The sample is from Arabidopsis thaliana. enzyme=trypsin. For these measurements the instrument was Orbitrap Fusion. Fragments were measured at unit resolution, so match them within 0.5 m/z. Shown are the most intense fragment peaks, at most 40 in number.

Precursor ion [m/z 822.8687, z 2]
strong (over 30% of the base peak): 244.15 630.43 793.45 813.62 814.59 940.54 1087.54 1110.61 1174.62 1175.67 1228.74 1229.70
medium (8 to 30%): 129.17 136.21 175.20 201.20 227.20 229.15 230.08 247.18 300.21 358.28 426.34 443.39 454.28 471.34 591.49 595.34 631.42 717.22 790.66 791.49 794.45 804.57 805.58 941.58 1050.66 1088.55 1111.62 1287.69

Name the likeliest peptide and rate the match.
GGDQLSFM(+15.99)YPSGVDR
Confidence: firm, 99%

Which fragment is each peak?
| m/z | ion |
|---|---|
| 175.20 | y(1) |
| 630.43 | y(6) |
| 793.45 | y(7) |
| 940.54 | y(8) |
| 1087.54 | y(9) |
| 1174.62 | y(10) |
| 1287.69 | y(11) |
| 230.08 | b(3) |
| 358.28 | b(4) |
| 471.34 | b(5) |
| 454.28 | b(5)-NH3 |
| 443.39 | a(5) |
| 813.62 | parent-H2O²⁺ |
| 136.21 | immonium Y |
| 631.42 | y(6) M+1 |
| 941.58 | y(8) M+1 |
| 1088.55 | y(9) M+1 |
| 1175.67 | y(10) M+1 |

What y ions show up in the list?
y1, y6, y7, y8, y9, y10 and y11.